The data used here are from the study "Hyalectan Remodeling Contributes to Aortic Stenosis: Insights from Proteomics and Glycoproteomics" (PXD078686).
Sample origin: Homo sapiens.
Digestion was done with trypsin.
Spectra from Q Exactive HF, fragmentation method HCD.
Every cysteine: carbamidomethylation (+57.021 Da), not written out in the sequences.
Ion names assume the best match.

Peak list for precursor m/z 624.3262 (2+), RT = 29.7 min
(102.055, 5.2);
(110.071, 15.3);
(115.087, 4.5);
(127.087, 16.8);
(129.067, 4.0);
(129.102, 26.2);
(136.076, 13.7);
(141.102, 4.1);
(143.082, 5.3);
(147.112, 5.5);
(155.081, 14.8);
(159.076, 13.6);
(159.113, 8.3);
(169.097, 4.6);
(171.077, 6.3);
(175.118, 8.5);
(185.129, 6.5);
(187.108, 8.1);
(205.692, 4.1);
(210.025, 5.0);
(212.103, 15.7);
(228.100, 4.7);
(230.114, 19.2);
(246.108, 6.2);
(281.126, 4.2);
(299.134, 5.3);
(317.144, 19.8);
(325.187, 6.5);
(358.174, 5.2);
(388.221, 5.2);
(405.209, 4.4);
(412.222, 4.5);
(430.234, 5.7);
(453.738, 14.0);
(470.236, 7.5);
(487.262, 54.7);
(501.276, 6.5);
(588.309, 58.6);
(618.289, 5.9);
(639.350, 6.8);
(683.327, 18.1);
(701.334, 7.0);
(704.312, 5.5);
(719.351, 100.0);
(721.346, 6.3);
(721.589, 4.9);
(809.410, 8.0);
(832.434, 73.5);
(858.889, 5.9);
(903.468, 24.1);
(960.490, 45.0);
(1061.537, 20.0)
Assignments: y1 +R = 175.12, y4 +PNT = 487.26, y5 +T = 588.31, y6 +M = 719.35, y7 +L = 832.43, y8 +A = 903.47, y9 +G = 960.49, y10 +T = 1061.54, b2 +VS = 187.11, y4-NH3 = 470.24, y6-H2O = 701.33, b2-H2O = 169.10, a2 = 159.11, int GA = 129.07, int TG = 159.08, int AL = 185.13, int PN = 212.10, int TGA = 230.11, int STG = 246.11, int STGA = 317.14
Hits:
* VSTGALMTPNTR	99%
Modifications: none
Chemical formula: C51H90N16O18S
Cleavages seen: 8 of 11
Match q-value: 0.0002
Protein match: Matrix-remodeling-associated protein 5 (MXRA5, Q9NR99)
Species: Homo sapiens
Measured neutral mass: 1246.638 Da
Residues whose order the peaks leave open: V1-S2, P9-T11